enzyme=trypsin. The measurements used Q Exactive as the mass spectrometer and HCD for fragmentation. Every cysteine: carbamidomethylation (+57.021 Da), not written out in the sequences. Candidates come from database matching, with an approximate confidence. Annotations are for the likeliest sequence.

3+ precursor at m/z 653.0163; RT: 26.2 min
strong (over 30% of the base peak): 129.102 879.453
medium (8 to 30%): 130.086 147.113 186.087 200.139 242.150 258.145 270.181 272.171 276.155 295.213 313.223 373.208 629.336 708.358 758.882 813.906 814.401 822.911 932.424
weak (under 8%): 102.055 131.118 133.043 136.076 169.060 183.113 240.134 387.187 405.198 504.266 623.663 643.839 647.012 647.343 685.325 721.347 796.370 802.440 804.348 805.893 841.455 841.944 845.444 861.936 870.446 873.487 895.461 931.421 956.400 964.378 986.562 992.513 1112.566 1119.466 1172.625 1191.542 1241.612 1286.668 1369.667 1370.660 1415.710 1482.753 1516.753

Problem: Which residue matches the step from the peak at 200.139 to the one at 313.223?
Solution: Observed 113.084, residue mass 113.084, matched to leucine or isoleucine (L/I).

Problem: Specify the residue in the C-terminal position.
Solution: K, lysine.

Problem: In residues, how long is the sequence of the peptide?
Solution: It has 17 residues.

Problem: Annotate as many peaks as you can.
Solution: 147.113 [y1] | 276.155 [y2] | 405.198 [y3] | 802.440 [y6] | 986.562 [y8] | 1172.625 [y10] | 1286.668 [y11] | 643.839 [y11²⁺] | 1415.710 [y12] | 708.358 [y12²⁺] | 1516.753 [y13] | 758.882 [y13²⁺] | 822.911 [y14²⁺] | 879.453 [y15²⁺] | 629.336 [y16³⁺] | 200.139 [b2] | 313.223 [b3] | 129.102 [y1-H2O] | 130.086 [y1-NH3] | 258.145 [y2-H2O] | 387.187 [y3-H2O] | 813.906 [y14-H2O²⁺] | 814.401 [y14-NH3²⁺] | 870.446 [y15-H2O²⁺] | 183.113 [b2-NH3] | 295.213 [b3-H2O] | 647.012 [precursor-H2O³⁺] | 647.343 [precursor-NH3³⁺] | 242.150 [int(LQ)] | 102.055 [immonium E]

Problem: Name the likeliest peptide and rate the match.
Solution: AKLQTENGELARQLEEK
Reliability: 0.99
Other possibilities: none in contention